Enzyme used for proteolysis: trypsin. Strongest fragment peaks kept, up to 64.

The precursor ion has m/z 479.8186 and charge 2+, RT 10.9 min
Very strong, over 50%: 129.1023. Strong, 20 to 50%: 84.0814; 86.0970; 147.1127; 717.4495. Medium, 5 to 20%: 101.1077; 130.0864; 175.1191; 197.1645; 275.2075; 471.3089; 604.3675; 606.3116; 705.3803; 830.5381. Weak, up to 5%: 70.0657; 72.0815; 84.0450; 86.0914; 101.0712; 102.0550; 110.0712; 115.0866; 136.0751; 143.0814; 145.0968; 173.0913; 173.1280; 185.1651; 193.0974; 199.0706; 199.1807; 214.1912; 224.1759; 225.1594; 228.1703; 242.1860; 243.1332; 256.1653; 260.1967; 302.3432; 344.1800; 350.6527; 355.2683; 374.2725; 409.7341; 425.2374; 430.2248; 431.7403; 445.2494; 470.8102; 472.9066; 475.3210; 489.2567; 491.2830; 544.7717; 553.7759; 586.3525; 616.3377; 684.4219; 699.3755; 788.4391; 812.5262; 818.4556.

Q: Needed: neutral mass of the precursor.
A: It comes to 957.623 Da, via (m/z − 1.00728) × 2.

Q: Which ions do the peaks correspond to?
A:
72.0815  Imm-V
84.0450  Imm-E-H2O
84.0814  Imm-K-NH3
86.0970  Imm-L/I
101.1077  a1
102.0550  Imm-E
129.1023  y1-H2O
130.0864  y1-NH3
147.1127  y1
214.1912  a2
224.1759  b2-H2O
225.1594  b2-NH3
242.1860  b2
275.2075  y2
344.1800  internal IET
355.2683  b3
374.2725  y3
470.8102  precursor-H2O²⁺
471.3089  precursor-NH3²⁺
475.3210  y4
586.3525  y5-H2O
604.3675  y5
684.4219  b6
717.4495  y6
812.5262  b7
830.5381  y7

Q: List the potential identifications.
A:
- KIIETVKK, 0.99

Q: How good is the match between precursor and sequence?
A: Error +0.4 ppm vs. calculated m/z 479.8184.

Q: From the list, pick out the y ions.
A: y1, y2, y3, y4, y5, y6 and y7.